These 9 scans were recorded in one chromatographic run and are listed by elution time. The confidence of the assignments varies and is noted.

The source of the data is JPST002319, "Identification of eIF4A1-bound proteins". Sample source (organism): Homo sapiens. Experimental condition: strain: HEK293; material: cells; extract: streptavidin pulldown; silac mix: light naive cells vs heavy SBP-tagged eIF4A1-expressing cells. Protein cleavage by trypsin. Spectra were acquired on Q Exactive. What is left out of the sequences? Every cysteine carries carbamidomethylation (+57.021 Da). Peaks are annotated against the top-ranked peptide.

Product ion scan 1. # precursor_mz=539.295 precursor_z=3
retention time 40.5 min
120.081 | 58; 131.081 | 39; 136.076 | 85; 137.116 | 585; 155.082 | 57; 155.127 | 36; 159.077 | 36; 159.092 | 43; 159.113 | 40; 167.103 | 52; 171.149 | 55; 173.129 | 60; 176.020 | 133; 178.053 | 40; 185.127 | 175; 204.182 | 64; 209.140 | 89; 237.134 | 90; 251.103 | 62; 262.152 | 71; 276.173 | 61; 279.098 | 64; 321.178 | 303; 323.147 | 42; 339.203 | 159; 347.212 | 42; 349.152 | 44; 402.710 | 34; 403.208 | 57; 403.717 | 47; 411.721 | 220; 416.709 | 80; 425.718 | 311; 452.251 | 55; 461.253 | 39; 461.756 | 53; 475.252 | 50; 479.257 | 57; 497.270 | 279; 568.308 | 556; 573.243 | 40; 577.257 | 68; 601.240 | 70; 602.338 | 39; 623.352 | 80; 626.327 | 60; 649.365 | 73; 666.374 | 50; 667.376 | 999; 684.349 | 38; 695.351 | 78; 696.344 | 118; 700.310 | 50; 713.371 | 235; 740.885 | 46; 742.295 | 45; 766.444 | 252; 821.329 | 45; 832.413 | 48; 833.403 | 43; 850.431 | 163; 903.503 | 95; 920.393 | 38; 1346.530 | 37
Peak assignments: 185.127 is y1, 339.203 is y3, 497.270 is y5, 568.308 is y6, 667.376 is y7, 766.444 is y8, 903.503 is y9, 452.251 is y9(2+), 626.327 is y12(2+), 713.371 is b6, 850.431 is b7, 425.718 is b7(2+), 475.252 is b8(2+), 479.257 is y5-H2O, 649.365 is y7-H2O, 696.344 is b6-NH3, 832.413 is b7-H2O, 833.403 is b7-NH3, 416.709 is b7-H2O(2+), 131.081 is internal GT-CO, 155.082 is internal PG, 159.077 is internal GT, 209.140 is internal HV-CO, 237.134 is internal HV, 251.103 is internal DY-CO, 279.098 is internal DY, 323.147 is internal GQH, 349.152 is internal YGQ, 136.076 is Y immonium
Putative peptide: K[Label:13C(6)15N(2)]LDYGQHVVAGTPGR[Label:13C(6)15N(4)]
Match confidence: 0.99
Measured neutral mass: 1614.863 Da
Order not fixed by the main ion series: K1-D3, Y4-Q6, G11-T12, P13-G14

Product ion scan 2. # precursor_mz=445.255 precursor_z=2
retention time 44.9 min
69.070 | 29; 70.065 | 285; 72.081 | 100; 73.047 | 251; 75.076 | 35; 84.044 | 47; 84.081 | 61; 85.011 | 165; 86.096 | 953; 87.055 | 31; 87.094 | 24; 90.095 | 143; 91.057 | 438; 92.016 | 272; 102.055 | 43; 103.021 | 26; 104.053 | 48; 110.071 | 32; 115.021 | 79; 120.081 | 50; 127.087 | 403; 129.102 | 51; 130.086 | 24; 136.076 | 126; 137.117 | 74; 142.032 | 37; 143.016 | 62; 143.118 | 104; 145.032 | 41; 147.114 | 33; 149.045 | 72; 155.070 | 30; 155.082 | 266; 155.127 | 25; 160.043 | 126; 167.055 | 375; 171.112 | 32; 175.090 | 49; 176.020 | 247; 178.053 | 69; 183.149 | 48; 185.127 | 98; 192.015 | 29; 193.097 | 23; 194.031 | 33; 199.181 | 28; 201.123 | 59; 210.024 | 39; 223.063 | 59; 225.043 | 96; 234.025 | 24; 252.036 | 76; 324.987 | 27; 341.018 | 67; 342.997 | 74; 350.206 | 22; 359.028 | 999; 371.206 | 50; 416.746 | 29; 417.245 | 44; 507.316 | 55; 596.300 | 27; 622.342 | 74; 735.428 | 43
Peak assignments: 185.127 is y1, 371.206 is y2, 507.316 is y3, 622.342 is y4, 735.428 is y5, 416.746 is y6(2+), 155.082 is b2, 127.087 is a2, 70.065 is P immonium, 86.096 is L/I immonium
Putative peptide: GPLDK[Label:13C(6)15N(2)]WR[Label:13C(6)15N(4)]
Match confidence: 0.90
Measured neutral mass: 888.495 Da
Order not fixed by the main ion series: none

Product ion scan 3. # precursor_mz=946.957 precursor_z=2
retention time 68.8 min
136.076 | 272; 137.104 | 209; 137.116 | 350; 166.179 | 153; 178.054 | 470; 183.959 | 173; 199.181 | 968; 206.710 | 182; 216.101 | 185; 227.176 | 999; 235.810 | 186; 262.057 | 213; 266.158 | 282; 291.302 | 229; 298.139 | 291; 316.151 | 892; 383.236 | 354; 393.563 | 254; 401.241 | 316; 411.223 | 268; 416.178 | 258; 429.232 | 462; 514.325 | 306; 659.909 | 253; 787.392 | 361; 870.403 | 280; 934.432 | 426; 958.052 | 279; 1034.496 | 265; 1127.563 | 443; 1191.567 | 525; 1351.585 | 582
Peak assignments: 383.236 is y3, 787.392 is y7, 934.432 is y8, 1191.567 is y11, 1351.585 is y12, 227.176 is b2, 429.232 is b4, 137.116 is y1-H2O, 266.158 is y2-H2O, 1127.563 is y11-CH4SO, 411.223 is b4-H2O, 199.181 is a2, 401.241 is a4, 298.139 is internal LSD-H2O, 316.151 is internal LSD
Putative peptide: LLSDLCGTVM[Oxidation]STTDVEK[Label:13C(6)15N(2)]
Match confidence: 0.90
Measured neutral mass: 1891.899 Da
Order not fixed by the main ion series: S3-D4, G7-V9, S11-D14, V15-K17

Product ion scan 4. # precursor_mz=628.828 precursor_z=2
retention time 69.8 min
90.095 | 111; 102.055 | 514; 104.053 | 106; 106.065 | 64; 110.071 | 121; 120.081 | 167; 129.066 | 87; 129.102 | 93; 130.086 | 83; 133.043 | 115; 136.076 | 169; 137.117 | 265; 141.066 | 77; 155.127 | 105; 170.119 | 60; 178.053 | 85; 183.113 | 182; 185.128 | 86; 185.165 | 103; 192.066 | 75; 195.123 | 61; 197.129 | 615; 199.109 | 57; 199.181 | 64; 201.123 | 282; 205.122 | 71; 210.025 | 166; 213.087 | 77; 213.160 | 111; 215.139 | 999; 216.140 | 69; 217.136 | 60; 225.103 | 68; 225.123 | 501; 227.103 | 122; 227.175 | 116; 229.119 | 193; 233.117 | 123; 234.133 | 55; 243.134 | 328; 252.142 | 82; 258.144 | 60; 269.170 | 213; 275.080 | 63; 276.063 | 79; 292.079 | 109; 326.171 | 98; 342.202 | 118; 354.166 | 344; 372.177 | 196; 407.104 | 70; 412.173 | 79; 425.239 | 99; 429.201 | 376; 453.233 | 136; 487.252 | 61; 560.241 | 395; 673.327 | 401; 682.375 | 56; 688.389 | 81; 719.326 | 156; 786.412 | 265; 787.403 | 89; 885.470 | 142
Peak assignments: 155.127 is y1, 269.170 is y2, 429.201 is y3, 560.241 is y4, 673.327 is y5, 786.412 is y6, 885.470 is y7, 243.134 is b2, 372.177 is b3, 137.117 is y1-H2O, 252.142 is y2-NH3, 412.173 is y3-NH3, 225.123 is b2-H2O, 354.166 is b3-H2O, 453.233 is b4-H2O, 102.055 is a1, 215.139 is a2, 185.165 is internal VL-CO, 199.181 is internal LL-CO, 201.123 is internal EV-CO, 213.160 is internal VL, 227.175 is internal LL, 229.119 is internal EV, 275.080 is internal CN, 292.079 is internal MC, 342.202 is internal LEV, 104.053 is M immonium, 133.043 is C(cam) immonium
Putative peptide: ELEVLLMCNK[Label:13C(6)15N(2)]
Match confidence: 0.99
Measured neutral mass: 1255.641 Da
Order not fixed by the main ion series: E1-L2

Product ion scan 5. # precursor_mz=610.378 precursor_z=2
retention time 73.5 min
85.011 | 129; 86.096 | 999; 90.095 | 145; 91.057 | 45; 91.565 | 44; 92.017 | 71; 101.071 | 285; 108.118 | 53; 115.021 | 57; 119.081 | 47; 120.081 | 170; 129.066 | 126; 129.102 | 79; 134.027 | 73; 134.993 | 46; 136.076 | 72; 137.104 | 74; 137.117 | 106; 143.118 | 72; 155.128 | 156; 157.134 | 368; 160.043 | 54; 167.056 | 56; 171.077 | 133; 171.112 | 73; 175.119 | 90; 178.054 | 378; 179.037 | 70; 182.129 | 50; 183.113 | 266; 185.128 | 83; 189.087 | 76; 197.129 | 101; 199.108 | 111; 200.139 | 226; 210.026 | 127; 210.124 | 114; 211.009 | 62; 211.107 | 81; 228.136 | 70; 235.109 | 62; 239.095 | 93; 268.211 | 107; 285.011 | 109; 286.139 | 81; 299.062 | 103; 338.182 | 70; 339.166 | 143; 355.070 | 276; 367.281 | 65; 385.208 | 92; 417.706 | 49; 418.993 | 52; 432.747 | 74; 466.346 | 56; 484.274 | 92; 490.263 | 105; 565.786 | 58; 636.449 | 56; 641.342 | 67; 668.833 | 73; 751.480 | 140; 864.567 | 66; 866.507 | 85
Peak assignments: 155.128 is y1, 268.211 is y2, 367.281 is y3, 466.346 is y4, 636.449 is y6, 751.480 is y7, 864.567 is y8, 228.136 is b2, 137.117 is y1-H2O, 210.124 is b2-H2O, 211.107 is b2-NH3, 338.182 is b3-H2O, 339.166 is b3-NH3, 101.071 is a1, 200.139 is a2, 286.139 is internal IDG, 385.208 is internal DGLV, 86.096 is L/I immonium
Putative peptide: QVQIDGLVVLK[Label:13C(6)15N(2)]
Match confidence: 0.99
Measured neutral mass: 1218.741 Da
Order not fixed by the main ion series: Q1-V2, G6-L7

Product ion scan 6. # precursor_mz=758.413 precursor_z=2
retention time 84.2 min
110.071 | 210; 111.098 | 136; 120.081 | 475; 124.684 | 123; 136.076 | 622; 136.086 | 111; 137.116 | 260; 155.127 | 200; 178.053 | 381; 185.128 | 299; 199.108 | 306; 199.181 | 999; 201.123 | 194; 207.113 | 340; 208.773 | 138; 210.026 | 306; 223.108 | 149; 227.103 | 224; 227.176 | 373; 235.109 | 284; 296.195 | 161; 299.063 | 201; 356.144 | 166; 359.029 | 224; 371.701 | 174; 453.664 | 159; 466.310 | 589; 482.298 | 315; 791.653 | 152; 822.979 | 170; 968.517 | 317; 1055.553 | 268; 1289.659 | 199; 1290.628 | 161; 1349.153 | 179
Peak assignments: 155.127 is y1, 466.310 is y4, 968.517 is y8, 1055.553 is y9, 1289.659 is y11, 227.176 is b2, 137.116 is y1-H2O, 296.195 is b3-H2O, 199.181 is a2, 356.144 is internal PEE, 120.081 is F immonium
Putative peptide: LLSFSPEEFPTLK[Label:13C(6)15N(2)]
Match confidence: 0.90
Measured neutral mass: 1514.811 Da
Order not fixed by the main ion series: S3-F4, P6-F9, P10-L12

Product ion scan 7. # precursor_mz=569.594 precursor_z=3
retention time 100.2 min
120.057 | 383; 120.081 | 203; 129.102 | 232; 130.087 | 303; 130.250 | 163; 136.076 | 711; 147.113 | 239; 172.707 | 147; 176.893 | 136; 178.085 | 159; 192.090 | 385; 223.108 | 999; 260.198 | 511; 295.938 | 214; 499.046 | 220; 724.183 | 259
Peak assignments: none
Putative peptide: unknown
Measured neutral mass: 1705.760 Da

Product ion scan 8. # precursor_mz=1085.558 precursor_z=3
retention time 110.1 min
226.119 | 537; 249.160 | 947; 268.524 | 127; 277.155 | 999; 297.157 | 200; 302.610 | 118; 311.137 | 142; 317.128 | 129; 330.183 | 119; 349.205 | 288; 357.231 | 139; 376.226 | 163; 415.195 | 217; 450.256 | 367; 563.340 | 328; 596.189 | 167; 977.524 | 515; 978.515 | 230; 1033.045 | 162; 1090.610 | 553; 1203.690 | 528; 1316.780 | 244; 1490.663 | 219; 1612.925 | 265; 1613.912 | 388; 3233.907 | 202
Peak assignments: 349.205 is y3, 450.256 is y4, 563.340 is y5, 977.524 is y8, 1090.610 is y9, 1203.690 is y10, 1316.780 is y11, 1612.925 is y14, 277.155 is b2, 376.226 is b3, 249.160 is a2, 226.119 is internal PQ, 297.157 is internal PQA, 415.195 is internal IWD
Putative peptide: YLVTFSPLM[Oxidation]DTQDDPQAIIIWDILTGHK[Label:13C(6)15N(2)]
Match confidence: 0.90
Measured neutral mass: 3253.652 Da
Order not fixed by the main ion series: Y1-L2, T4-D14, P15-A17, W21-I23, G26-K28

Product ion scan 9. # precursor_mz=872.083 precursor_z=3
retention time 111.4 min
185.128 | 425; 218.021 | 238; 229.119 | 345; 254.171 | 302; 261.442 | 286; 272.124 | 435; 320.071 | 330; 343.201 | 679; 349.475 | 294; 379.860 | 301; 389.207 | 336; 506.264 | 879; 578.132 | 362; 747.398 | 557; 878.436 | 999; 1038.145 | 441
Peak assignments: 185.128 is y1, 343.201 is y3, 506.264 is y4, 747.398 is y6, 878.436 is y7, 272.124 is b3, 229.119 is internal DL
Putative peptide: GVDLDQLLDM[Oxidation]SYEQLMQLYSAR[Label:13C(6)15N(4)]
Match confidence: 0.85
Alternative assignments: something else (confidence 0.15)
Measured neutral mass: 2613.227 Da
Order not fixed by the main ion series: G1-D3, L4-L15, Q17-L18, S20-A21